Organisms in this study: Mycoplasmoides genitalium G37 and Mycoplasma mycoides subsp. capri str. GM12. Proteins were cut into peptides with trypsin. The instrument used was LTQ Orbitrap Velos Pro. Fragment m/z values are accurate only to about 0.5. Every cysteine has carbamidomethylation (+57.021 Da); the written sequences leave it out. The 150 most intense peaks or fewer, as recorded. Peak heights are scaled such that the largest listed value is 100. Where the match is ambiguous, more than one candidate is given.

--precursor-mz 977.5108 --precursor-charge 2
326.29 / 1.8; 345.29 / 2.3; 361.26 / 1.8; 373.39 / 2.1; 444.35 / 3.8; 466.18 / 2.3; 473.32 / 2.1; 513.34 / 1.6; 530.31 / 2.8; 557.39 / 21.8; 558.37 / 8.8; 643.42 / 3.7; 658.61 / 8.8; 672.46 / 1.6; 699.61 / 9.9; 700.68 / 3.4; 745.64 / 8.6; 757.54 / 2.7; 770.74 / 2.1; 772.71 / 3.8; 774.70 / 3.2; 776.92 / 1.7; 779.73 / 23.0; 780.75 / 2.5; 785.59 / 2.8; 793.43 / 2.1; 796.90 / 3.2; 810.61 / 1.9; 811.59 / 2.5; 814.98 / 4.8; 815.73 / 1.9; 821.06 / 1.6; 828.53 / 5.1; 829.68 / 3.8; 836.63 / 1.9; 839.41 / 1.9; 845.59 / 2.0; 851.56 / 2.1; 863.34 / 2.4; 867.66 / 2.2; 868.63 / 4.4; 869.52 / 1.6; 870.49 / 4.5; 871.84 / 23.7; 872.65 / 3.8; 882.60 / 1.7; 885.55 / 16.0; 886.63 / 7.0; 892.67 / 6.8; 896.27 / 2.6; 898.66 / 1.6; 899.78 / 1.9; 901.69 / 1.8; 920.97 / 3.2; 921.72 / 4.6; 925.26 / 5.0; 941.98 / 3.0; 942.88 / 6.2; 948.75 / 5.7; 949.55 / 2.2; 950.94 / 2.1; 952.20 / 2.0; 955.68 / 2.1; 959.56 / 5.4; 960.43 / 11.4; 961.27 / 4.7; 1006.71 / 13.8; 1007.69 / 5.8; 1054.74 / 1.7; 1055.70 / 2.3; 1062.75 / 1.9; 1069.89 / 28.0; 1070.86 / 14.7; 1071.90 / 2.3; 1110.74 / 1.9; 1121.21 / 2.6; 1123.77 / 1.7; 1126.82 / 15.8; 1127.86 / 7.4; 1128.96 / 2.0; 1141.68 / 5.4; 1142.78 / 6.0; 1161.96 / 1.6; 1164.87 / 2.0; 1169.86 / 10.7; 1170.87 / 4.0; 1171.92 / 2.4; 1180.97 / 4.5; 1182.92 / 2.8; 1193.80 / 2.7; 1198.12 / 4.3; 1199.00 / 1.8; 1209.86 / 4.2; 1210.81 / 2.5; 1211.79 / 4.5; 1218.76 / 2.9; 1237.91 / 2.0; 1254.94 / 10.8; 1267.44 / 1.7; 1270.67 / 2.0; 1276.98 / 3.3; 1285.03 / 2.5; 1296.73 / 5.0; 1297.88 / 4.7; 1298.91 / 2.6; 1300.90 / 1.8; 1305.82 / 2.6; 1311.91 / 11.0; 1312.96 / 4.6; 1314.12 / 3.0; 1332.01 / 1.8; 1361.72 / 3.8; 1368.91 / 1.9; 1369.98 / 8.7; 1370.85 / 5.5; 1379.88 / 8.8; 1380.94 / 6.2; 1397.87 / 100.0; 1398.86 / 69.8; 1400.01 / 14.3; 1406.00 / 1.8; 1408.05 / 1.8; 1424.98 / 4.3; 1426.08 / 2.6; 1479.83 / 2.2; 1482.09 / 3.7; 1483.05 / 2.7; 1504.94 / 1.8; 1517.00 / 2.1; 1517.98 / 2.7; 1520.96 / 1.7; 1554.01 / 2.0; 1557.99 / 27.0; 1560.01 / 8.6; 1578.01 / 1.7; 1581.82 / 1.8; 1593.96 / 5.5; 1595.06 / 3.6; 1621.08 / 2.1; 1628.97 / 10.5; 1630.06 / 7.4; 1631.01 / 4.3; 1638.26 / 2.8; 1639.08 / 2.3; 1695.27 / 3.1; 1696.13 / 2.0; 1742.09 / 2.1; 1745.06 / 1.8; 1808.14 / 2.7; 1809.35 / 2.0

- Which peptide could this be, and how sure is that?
  LVIACPMYNFSTPVTLK, very strong, 99%

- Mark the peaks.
  557.39 = b(5)+, 558.37 = b(5)+ iso1, 658.61 = y(6)+, 699.61 = y(12)++, 745.64 = y(7)+, 757.54 = a(7)+, 779.73 = y(13)++, 785.59 = b(7)+, 871.84 = y(15)++, 892.67 = y(8)+, 948.75 = b(8)+, 1006.71 = y(9)+, 1007.69 = y(9)+ iso1, 1169.86 = y(10)+, 1170.87 = y(10)+ iso1, 1209.86 = b(10)+, 1210.81 = b(10)+ iso1, 1296.73 = b(11)+, 1297.88 = b(11)+ iso1, 1379.88 = y(12)-H2O+ or b(12)-H2O+, 1397.87 = y(12)+, 1398.86 = y(12)+ iso1, 1557.99 = y(13)+, 1593.96 = b(14)+, 1595.06 = b(14)+ iso1, 1628.97 = y(14)+, 1630.06 = y(14)+ iso1, 1742.09 = y(15)+, 1808.14 = b(16)+

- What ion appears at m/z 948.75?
  The signal at m/z 948.75 is annotated b(8)+: the first 8 residues (LVIACPMY), charge 1+.

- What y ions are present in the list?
  y6, y7, y8, y9, y10, y12, y13, y14 and y15.

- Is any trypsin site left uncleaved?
  There are none.

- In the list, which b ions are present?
  b5, b7, b8, b10, b11, b14 and b16.